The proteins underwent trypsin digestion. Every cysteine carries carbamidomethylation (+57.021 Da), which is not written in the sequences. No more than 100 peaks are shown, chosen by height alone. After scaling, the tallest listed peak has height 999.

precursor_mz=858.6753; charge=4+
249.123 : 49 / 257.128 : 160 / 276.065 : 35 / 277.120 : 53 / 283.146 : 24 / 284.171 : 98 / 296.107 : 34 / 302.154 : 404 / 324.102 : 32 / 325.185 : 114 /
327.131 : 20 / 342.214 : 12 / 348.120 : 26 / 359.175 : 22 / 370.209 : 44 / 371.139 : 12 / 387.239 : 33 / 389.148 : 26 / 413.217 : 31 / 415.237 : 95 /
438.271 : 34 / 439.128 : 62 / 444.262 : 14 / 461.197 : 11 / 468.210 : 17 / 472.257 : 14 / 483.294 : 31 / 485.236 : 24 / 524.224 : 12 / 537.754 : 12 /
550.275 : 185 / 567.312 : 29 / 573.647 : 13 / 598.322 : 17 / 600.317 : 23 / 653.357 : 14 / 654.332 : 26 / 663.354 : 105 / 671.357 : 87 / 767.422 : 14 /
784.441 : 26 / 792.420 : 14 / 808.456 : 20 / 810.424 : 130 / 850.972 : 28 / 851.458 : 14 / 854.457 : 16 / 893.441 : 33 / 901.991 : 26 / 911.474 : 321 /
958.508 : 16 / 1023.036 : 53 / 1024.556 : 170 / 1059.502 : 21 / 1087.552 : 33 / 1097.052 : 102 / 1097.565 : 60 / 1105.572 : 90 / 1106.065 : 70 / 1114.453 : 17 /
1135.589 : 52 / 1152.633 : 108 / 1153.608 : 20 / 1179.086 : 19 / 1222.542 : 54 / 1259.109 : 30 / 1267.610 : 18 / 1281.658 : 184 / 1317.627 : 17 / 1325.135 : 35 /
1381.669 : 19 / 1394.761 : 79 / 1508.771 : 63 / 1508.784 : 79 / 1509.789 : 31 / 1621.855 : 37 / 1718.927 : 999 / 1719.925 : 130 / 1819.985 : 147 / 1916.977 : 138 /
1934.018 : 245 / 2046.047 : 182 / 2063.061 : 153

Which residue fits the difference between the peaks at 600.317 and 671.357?
Peak-to-peak difference 71.040; matches alanine (A), residue mass 71.037.

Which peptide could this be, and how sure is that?
  GMILGQALDCYFENTPLNLEQLTFLHEHK (confidence 99%)

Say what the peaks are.
internal TF = 249.123, internal DC = 276.065, internal FE = 277.120, y2 = 284.171, internal CY-28 = 296.107, b3 = 302.154, internal CY = 324.102, internal PLN = 325.185, internal LGQA = 370.209, internal LDC = 389.148, y3 = 413.217, b4 = 415.237, internal PLNL = 438.271, internal DCY = 439.128, a5 = 444.262, b5 = 472.257, internal NLEQ = 485.236, y4 = 550.275, internal PLNLE = 567.312, y14^3+ = 573.647, b6 = 600.317, b7-18 = 653.357, b7-17 = 654.332, y5 = 663.354, b7 = 671.357, b8-17 = 767.422, b8 = 784.441, y6-18 = 792.420, y6 = 810.424, y14-18^2+ = 850.972, y14-17^2+ = 851.458, y15-17^2+ = 901.991, y7 = 911.474, y16-18^2+ = 958.508, y17-18^2+ = 1023.036, y8 = 1024.556, b10 = 1059.502, y18-17^2+ = 1097.052, y18^2+ = 1105.572, y18^2+ iso1 = 1106.065, y9-17 = 1135.589, y9 = 1152.633, b11 = 1222.542, y10 = 1281.658, y11 = 1394.761, y12 = 1508.784, y12 iso1 = 1509.789, y13 = 1621.855, y14 = 1718.927, y14 iso1 = 1719.925, y15 = 1819.985, y16-17 = 1916.977, y16 = 1934.018, y17-17 = 2046.047, y17 = 2063.061

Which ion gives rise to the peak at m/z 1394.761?
You are looking at y11 at m/z 1394.761, which corresponds to the last 11 residues (LEQLTFLHEHK), charge 1+.

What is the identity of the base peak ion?
m/z 1718.927 is identified as y14, representing the last 14 residues (PLNLEQLTFLHEHK), charge 1+.

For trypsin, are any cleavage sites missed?
No.